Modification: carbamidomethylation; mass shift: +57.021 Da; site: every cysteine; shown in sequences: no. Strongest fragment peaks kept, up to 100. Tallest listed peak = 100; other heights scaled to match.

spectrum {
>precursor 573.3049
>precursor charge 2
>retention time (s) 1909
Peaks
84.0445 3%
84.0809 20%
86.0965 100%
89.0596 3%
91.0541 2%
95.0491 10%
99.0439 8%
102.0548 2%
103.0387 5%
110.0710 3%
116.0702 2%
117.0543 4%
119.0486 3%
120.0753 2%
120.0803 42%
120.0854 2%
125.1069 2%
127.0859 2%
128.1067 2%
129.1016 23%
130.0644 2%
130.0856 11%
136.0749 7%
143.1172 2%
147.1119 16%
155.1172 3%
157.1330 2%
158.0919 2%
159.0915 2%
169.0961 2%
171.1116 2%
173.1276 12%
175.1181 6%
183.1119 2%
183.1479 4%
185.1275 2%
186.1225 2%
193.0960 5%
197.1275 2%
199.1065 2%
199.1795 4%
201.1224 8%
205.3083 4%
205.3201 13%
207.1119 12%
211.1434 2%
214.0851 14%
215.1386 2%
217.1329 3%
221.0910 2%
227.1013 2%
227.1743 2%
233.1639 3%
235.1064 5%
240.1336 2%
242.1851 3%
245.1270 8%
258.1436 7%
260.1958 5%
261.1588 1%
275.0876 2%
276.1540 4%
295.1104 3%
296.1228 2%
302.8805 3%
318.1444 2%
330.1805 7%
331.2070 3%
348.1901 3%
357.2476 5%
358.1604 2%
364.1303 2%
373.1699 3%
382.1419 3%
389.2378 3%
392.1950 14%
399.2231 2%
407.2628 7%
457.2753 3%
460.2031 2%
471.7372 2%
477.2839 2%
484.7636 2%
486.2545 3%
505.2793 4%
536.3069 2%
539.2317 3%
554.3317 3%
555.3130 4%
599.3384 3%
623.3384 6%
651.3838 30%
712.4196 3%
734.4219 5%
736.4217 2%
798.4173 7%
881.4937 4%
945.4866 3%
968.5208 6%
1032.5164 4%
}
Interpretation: LSFM(+15.99)PFFLK
Probability correct: 99%
Alternatives: -
Chemical formula: C58H84N10O12S; Intensity explained: 64%; Cleavages seen: 8 of 8; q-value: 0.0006; Neutral mass: 1144.595 Da
Identified fragments:
84.08: imm(K-17)
86.10: imm(L/I)
120.08: imm(F)
129.10: y1-18
130.09: y1-17
147.11: y1
173.13: a2
183.11: b2-18
201.12: b2
207.11: int. SF-28
217.13: int. PF-28
233.16: int. FL-28
235.11: int. SF
242.19: y2-18
245.13: int. PF
260.20: y2
261.16: int. FL
295.11: int. FM(+15.99)
330.18: b3-18
348.19: b3
364.13: int. SFM(+15.99)-18
382.14: int. SFM(+15.99)
392.20: int. PFF
407.26: y3
505.28: int. PFFL
539.23: int. FM(+15.99)PF
554.33: y4
651.38: y5
734.42: y6-64
798.42: y6
881.49: y7-64
945.49: y7
968.52: y8-64
1032.52: y8

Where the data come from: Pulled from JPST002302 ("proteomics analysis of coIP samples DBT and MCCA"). In terms of species, the sample is from Mus musculus. The sample: treatment: anti-DBT antibody pull-down. Peptides were produced with trypsin as the protease. The peptide ions were fragmented by HCD; the mass spectrometer was Q Exactive.